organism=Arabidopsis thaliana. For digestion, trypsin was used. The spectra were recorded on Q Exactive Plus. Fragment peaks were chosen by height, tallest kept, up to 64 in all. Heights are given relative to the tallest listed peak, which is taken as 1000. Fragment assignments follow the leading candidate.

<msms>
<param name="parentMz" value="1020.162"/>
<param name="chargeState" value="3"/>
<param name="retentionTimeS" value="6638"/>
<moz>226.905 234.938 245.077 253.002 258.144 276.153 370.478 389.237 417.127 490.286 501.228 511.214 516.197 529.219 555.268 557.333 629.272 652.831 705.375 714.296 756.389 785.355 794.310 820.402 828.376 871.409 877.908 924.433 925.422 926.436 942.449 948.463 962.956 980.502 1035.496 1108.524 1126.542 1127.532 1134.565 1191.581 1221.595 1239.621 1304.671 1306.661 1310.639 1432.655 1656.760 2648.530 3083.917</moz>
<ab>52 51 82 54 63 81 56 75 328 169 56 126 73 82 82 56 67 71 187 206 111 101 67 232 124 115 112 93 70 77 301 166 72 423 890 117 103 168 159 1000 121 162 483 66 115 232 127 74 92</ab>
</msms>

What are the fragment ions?
- y2-H2O, 258.144
- y2, 276.153
- y3, 389.237
- internal ADDD, 417.127
- y4, 490.286
- a5, 501.228
- b5-H2O, 511.214
- b5, 529.219
- b11-NH3++, 555.268
- y12++, 652.831
- y6, 705.375
- b7, 756.389
- y7, 820.402
- b16++, 828.376
- b8, 871.409
- b17++, 877.908
- b9-H2O, 924.433
- b9-NH3, 925.422
- b9, 942.449
- y8, 948.463
- b19++, 962.956
- y9, 1035.496
- b11-H2O, 1108.524
- b11, 1126.542
- y10, 1134.565
- y11, 1191.581
- b12-H2O, 1221.595
- b12, 1239.621
- y12, 1304.671
- y25-NH3++, 1306.661
- b13, 1310.639

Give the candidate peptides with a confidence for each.
EGENVKVDAPSIADDDVLGVSQDSQTLEK, firm

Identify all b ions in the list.
b5, b7, b8, b9, b11, b12, b13, b16, b17 and b19.

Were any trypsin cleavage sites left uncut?
1 in total, after K6.

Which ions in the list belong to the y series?
y2, y3, y4, y6, y7, y8, y9, y10, y11 and y12.

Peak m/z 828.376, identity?
At m/z 828.376 the ion is b16++, which denotes the first 16 residues (EGENVKVDAPSIADDD), charge 2+.